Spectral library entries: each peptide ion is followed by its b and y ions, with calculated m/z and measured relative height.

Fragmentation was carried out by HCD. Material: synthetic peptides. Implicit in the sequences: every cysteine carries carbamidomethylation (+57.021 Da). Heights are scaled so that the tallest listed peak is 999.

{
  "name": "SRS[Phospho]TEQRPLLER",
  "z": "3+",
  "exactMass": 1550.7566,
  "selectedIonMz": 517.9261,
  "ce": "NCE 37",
  "mass_to_charge": [175.119,244.140,304.162,314.195,392.245,411.139,417.246,456.275,463.198,520.796,530.330,568.266,571.320,624.808,627.382,641.229,689.330,769.288],
  "i": [619,120,80,130,40,30,140,809,80,60,150,40,220,20,999,100,70,30],
  "assignment": ["y1","b2","y2","y5++","y6++","b3","y3","y7++","b7++","y8++","y4","b9++","y9++","b10++","y5","b5","b11++","b6"]
}

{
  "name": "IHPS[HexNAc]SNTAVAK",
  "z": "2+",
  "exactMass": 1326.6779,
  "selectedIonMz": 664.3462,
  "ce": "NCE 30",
  "mass_to_charge": [147.113,218.150,251.150,539.275,607.804,690.378,980.490,1077.542],
  "i": [10,30,999,20,70,20,20,629],
  "assignment": ["y1","y2","b2","y9++","y10++","y7","y8","y9"]
}

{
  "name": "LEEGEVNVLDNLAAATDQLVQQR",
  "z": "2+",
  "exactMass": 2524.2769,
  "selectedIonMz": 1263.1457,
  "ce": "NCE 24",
  "mass_to_charge": [175.119,243.134,303.178,372.177,431.236,530.305,558.241,643.389,657.309,771.352,771.447,870.420,886.474,983.504,984.529,987.522,1058.559,1077.561,1098.531,1129.596,1142.082,1200.633,1212.574,1313.717,1325.658,1396.695,1427.760,1467.733,1538.770,1542.787,1639.817,1655.871,1754.940,1868.982],
  "i": [222,28,305,28,999,389,139,194,250,194,250,472,305,194,111,638,777,55,166,777,83,721,83,166,250,166,222,139,111,305,28,361,83,139],
  "assignment": ["y1","b2","y2","b3","y3","y4","b5","y5","b6","b7","y6","b8","y7","b9","y18++","y8","y9","y20++","b10","y10","y21++","y11","b11","y12","b12","b13","y13","b14","b15","y14","b16","y15","y16","y17"]
}

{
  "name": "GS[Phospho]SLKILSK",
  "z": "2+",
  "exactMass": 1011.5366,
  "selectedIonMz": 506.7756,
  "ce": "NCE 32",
  "mass_to_charge": [147.113,234.145,347.229,351.250,394.766,460.313,588.408,701.492,788.524],
  "i": [709,999,410,40,110,519,569,350,60],
  "assignment": ["y1","y2","y3","y6++","y7++","y4","y5","y6","y7"]
}

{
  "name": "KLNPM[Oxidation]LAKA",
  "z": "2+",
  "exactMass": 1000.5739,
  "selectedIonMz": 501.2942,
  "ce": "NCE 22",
  "mass_to_charge": [218.150,242.186,289.187,300.662,356.229,357.204,392.723,402.271,437.247,456.770,600.317,646.359,713.401,760.402,784.439,873.486],
  "i": [365,159,79,32,317,63,95,16,16,206,63,412,174,428,999,444],
  "assignment": ["y2","b2","y3","b5++","b3","b6++","b7++","y4","y8++","b8++","b5","y6","b6","y7","b7","y8"]
}

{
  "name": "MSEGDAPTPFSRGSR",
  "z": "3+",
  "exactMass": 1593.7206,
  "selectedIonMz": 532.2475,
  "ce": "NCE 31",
  "mass_to_charge": [175.119,219.080,319.172,348.122,403.717,454.241,502.767,520.171,538.286,595.799,624.310,688.831,732.347,806.427],
  "i": [30,160,10,20,90,30,539,10,999,150,649,609,829,10],
  "assignment": ["y1","b2","y3","b3","y7++","y8++","y9++","b5","y10++","y11++","y12++","y13++","y14++","y7"]
}

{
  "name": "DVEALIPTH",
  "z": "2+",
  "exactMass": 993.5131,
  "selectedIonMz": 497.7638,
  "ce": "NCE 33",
  "mass_to_charge": [156.077,215.103,257.124,344.145,354.177,415.182,467.261,528.266,580.345,651.382,780.425],
  "i": [340,270,80,150,999,100,120,20,40,50,50],
  "assignment": ["y1","b2","y2","b3","y3","b4","y4","b5","y5","y6","y7"]
}

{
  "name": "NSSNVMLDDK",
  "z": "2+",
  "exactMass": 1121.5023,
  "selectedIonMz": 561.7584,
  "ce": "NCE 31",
  "mass_to_charge": [147.113,202.082,262.140,289.114,377.167,403.157,490.251,502.226,621.291,720.360,834.403,921.435,1008.467],
  "i": [300,619,549,100,450,60,579,110,999,410,490,879,190],
  "assignment": ["y1","b2","y2","b3","y3","b4","y4","b5","y5","y6","y7","y8","y9"]
}

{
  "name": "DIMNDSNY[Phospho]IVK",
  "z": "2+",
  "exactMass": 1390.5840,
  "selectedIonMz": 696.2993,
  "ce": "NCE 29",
  "mass_to_charge": [147.113,229.118,246.181,359.265,360.159,582.244,602.295,716.338,803.370,918.397,1032.440,1163.480],
  "i": [210,719,110,80,70,240,110,120,539,589,999,529],
  "assignment": ["y1","b2","y2","y3","b3","y9++","y4","y5","y6","y7","y8","y9"]
}

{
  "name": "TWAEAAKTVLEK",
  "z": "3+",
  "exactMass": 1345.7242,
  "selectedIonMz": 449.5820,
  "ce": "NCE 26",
  "mass_to_charge": [147.113,276.155,288.134,389.239,430.266,488.308,494.787,530.306,589.356,623.346,717.451,788.488,859.525,988.567],
  "i": [50,20,150,20,90,10,60,999,50,260,20,30,40,10],
  "assignment": ["y1","y2","b2","y3","y8++","y4","y9++","y10++","y5","y11++","y6","y7","y8","y9"]
}

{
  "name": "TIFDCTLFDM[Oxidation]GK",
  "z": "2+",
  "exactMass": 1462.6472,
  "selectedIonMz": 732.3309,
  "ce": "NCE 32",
  "mass_to_charge": [147.113,204.134,215.139,351.170,362.207,466.197,477.234,494.217,613.265,625.265,637.265,726.349,827.397,987.427,1102.454,1249.523],
  "i": [50,130,999,390,90,490,50,70,689,60,110,410,390,380,370,559],
  "assignment": ["y1","y2","b2","y3","b3","y4","b4","y8++","y5","y10++","b5","y6","y7","y8","y9","y10"]
}

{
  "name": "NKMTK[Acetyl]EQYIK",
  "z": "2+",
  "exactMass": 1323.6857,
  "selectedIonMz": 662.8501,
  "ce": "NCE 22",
  "mass_to_charge": [147.113,243.145,260.197,374.186,423.260,475.233,533.255,551.319,589.797,605.829,645.339,680.361,774.381,850.467,902.440,951.515,1065.503,1082.555,1178.587],
  "i": [200,330,90,220,60,30,110,80,30,270,270,110,80,120,80,569,170,999,230],
  "assignment": ["y1","b2","y2","b3","y3","b4","b8++","y4","b9++","y9++","b5","y5","b6","y6","b7","y7","b8","y8","b9"]
}